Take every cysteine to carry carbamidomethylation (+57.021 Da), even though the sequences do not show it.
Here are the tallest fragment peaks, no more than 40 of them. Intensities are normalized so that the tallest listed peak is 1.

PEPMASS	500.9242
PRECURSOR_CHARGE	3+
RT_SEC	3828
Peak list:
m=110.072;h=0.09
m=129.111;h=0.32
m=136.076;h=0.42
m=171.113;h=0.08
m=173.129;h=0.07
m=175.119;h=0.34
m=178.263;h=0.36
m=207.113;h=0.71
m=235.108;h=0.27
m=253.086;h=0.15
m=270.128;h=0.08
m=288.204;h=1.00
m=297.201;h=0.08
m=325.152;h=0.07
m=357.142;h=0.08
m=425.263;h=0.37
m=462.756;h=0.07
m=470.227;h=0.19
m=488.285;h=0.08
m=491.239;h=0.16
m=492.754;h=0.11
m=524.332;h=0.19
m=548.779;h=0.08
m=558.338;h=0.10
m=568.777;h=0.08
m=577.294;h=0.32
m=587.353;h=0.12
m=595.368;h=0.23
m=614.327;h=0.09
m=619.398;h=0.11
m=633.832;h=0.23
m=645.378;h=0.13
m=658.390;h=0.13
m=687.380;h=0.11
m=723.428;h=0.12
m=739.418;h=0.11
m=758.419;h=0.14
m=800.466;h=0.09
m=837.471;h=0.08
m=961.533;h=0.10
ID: AYLGGDSNQAVHIR - confident
Formula: C64H101N21O21
Bond coverage: 11 of 13
Taxon: Rhizobium etli
Precursor neutral mass: 1499.751 Da
Stretches of unproven order: A1-Y2, G5-D6
Ion assignments: 110.072 [imm. H]; 136.076 [imm. Y]; 171.113 [int. LG]; 175.119 [y1+]; 207.113 [a2+]; 235.108 [b2+]; 288.204 [y2+]; 425.263 [y3+]; 462.756 [y8++]; 524.332 [y4+]; 548.779 [y10++]; 568.777 [y11-NH3++]; 577.294 [y11++]; 595.368 [y5+]; 633.832 [y12++]; 723.428 [y6+]; 837.471 [y7+]

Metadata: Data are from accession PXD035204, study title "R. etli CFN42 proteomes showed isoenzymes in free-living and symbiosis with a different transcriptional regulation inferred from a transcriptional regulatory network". The sample originates from Rhizobium etli CFN 42. Sample conditions: strain: CFN42; material: free-living cells; setting: free-living culture; time: 6 h growth; medium: minimal medium with ammonium chloride and succinate. Digestion: trypsin. Acquisition details: instrument LTQ, fragmentation HCD.